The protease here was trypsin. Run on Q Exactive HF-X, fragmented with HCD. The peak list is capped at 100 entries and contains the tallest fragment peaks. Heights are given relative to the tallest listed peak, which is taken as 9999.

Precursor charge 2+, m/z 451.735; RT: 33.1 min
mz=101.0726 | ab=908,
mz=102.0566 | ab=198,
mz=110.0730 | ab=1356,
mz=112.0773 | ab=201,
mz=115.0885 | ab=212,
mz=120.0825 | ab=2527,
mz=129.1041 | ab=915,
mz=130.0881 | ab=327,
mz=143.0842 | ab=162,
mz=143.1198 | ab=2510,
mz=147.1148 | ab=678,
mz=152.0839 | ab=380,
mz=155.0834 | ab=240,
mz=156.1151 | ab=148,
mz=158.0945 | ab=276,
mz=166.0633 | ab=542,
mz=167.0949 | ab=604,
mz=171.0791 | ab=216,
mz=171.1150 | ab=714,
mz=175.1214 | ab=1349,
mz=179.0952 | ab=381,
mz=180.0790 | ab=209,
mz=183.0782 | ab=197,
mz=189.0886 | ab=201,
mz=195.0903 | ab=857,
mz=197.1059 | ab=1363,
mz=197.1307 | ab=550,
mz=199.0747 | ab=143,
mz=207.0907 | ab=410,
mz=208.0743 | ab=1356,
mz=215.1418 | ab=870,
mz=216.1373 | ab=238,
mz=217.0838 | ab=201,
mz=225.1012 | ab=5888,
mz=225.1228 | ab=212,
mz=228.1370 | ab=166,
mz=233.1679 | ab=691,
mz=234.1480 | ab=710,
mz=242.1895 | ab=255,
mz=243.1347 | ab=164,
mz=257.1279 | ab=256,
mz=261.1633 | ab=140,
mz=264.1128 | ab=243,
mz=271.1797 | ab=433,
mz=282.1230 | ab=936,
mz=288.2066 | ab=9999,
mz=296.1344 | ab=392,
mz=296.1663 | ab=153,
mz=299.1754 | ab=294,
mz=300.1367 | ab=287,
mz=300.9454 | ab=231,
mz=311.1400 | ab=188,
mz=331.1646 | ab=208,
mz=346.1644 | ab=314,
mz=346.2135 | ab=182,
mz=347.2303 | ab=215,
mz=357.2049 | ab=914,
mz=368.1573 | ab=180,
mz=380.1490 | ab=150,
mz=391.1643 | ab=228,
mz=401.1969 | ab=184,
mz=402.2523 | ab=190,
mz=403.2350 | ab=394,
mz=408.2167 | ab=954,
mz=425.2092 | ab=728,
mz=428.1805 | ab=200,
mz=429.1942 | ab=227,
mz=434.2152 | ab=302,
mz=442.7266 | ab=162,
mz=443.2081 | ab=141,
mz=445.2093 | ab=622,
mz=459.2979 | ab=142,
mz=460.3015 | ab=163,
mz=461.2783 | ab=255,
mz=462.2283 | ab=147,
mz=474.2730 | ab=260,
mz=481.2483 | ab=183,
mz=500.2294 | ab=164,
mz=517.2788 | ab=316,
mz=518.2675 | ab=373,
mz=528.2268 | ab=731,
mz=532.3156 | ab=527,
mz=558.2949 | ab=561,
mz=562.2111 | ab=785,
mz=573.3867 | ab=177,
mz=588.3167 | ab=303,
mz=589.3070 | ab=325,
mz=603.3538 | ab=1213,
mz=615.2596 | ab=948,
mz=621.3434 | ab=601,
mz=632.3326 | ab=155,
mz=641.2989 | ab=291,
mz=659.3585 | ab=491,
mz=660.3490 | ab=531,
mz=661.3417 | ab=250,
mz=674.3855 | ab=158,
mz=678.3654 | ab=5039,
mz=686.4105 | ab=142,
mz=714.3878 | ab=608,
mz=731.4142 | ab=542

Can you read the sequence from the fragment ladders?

The 2+ precursor ion, m/z 451.735, has neutral mass 901.455 Da.

Start at 19.018 (water plus a proton) and follow the y series from the C-terminus:
y1 175.1214: +156.1036 = R
y2 288.2066: +113.0852 = L/I
y3 403.2350: +115.0284 = D
y4 474.2730: +71.0380 = A
y5 621.3434: +147.0704 = F
y6 678.3654: +57.0220 = G
From: last y ion; to: whole peptide (MH+); difference: 224.10 = a gap that may be H + S (this step gives no order)

b-ion ladder, read starting at the N-terminus, from a single proton (1.007):
b2 225.1012: +224.0939 = a gap that may be H + S (this step gives no order)
b3 282.1230: +57.0218 = G
b4 429.1942: +147.0712 = F
b5 500.2294: +71.0352 = A
b6 615.2596: +115.0302 = D
Delta mass, final b ion to full peptide (MH+ minus water): 269.19 = a gap that may be L/I + R (this step gives no order)

Putting the steps together: [gap 224.0939]GFADLR. This is not a full sequence. Mass does not tell L from I, so L stands for either.

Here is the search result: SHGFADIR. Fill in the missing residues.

224.0939 Da is SH, whose residues add up to 224.091.
Its calculated mass is 901.441 Da, and the precursor gives 901.455.

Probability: 99%
Fragment assignments: imm. H 110.07 | imm. F 120.08 | y1-NH3 158.09 | int(HG-CO) 167.09 | y1 175.12 | int(HG) 195.09 | a2 197.11 | b2-H2O 207.09 | b2 225.10 | b3-H2O 264.11 | y2-NH3 271.18 | b3 282.12 | y2 288.21 | int(GFAD) 391.16 | a4 401.20 | y3 403.24 | y7^2+ 408.22 | b4 429.19 | prec-H2O^2+ 442.73 | y4 474.27 | b5 500.23 | b6 615.26 | y5 621.34 | y6-H2O 660.35 | y6-NH3 661.34 | y6 678.37